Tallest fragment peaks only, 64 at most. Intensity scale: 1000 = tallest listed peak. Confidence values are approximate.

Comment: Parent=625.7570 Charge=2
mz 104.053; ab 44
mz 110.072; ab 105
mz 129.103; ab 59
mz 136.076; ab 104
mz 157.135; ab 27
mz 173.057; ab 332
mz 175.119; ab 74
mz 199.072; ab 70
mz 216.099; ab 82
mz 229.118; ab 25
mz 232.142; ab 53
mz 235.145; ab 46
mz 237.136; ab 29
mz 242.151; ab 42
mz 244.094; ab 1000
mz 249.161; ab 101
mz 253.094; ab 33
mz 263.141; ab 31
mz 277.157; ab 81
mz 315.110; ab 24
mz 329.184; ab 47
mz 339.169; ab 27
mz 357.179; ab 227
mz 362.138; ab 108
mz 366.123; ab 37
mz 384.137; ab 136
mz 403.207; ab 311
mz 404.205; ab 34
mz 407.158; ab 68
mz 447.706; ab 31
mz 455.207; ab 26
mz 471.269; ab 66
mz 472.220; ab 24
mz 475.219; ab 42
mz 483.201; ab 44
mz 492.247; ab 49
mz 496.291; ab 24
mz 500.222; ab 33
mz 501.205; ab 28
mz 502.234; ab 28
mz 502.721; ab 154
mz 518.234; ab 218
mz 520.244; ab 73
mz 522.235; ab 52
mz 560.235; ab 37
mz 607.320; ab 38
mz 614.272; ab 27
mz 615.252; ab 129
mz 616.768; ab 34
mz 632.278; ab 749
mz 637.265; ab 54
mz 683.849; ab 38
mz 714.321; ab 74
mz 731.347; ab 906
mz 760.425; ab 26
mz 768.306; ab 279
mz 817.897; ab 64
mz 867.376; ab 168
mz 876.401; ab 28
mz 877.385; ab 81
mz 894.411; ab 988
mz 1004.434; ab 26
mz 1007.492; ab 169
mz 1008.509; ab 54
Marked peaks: 104.053 = M immonium, 110.072 = H immonium, 175.119 = y1+, 366.123 = b3-H2O+, 384.137 = b3+, 455.207 = a4+, 483.201 = b4+, 502.721 = y8++, 522.235 = y4+, 560.235 = y9++, 637.265 = y5+, 768.306 = y6+, 867.376 = y7+, 1004.434 = y8+
ID: MDHVMDEMSR
Estimated probability: 90%
Modifications: none
Calculated monoisotopic mass: 1249.4890 Da
Precursor mass error: +8.4 ppm
Matched intensity: 15%
Bonds covered: 7 of 9
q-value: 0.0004
Source protein: Methyl-accepting chemotaxis (MCP) signaling domain protein (DEACI_0269, A0A8S0VVJ5)
Position in protein: 326-335
Observed mass: 1249.499 Da
Another precursor seems to contribute: DGALYVNNGNGR/2 at m/z 625.30, with 173.057 = b2+, 232.142 = y2+, 244.094 = b3+, 357.179 = b4+, 403.207 = y4+, 520.244 = b5+

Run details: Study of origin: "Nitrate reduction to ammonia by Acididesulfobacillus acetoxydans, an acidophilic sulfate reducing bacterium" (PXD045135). In terms of species, the sample is from Acididesulfobacillus acetoxydans. Proteolysis was carried out with trypsin. Data were collected with HCD fragmentation on Orbitrap Exploris 480.